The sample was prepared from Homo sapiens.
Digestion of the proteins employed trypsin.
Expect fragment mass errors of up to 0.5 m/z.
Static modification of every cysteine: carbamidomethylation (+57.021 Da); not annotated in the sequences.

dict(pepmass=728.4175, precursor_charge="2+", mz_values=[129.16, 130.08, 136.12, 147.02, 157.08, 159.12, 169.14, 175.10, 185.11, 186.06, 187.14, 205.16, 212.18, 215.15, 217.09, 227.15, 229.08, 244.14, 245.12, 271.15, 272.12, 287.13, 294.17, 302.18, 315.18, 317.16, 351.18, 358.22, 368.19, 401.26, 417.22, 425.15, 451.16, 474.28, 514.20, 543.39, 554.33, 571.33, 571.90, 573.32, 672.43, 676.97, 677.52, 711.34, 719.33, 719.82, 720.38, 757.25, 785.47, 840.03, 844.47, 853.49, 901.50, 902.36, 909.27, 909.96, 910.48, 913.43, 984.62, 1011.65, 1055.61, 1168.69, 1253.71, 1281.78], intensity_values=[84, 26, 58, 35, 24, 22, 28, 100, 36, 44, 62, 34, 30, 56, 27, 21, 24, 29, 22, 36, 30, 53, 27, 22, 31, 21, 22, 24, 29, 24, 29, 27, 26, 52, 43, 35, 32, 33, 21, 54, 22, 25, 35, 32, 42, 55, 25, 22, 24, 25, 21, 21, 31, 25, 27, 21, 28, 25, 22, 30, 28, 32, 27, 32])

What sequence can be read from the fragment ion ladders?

Precursor: m/z 728.4175; charge: 2+; neutral mass: 1454.820 Da.

We read the y series from the C-terminus, starting from water plus a proton (19.018):
y1 175.10: +156.08 = R
y3 401.26: +226.16 = a gap, perhaps E + P, or L/I + L/I
y5 543.39: +142.13 = a gap consistent with A + A
y6 672.43: +129.04 = E
y7 785.47: +113.04 = L/I
Gap from the last y ion to MH+: 670.36 = an open gap

The b series goes from the N-terminus, and its starting value is a proton (1.007):
b2 186.06: +185.05 = a gap, perhaps A + N, or G + K/Q
b3 315.18: +129.12 = E
b? 913.43: +598.25 = an open gap
b? 984.62: +71.19 = A
b? 1055.61: +70.99 = A
b? 1168.69: +113.08 = L/I
b? 1281.78: +113.09 = L/I
Gap between the last b ion and the whole peptide (MH+, less water): 156.04 = R

The complement of y 785.47 lies 356.18 from b 315.18: an open gap

These steps get as far as [185.05]E[356.18]LEAALLR, leaving the gaps open. L is written for L/I.

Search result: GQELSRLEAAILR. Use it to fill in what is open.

GQ weighs 185.080, for the gap of 185.05.
LSR weighs 356.217, for the gap of 356.18.
The peptide's calculated mass is 1454.821 Da.

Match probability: 0.99
Fragment annotation: 157.08 -> y1-H2O, 169.14 -> b2-NH3, 175.10 -> y1, 186.06 -> b2, 287.13 -> a3, 315.18 -> b3, 401.26 -> y3, 543.39 -> y5, 571.33 -> y10²⁺, 672.43 -> y6, 719.82 -> precursor-H2O²⁺, 785.47 -> y7, 913.43 -> b8, 984.62 -> b9, 1055.61 -> b10, 1168.69 -> b11, 1253.71 -> y11-NH3 or a12, 1281.78 -> b12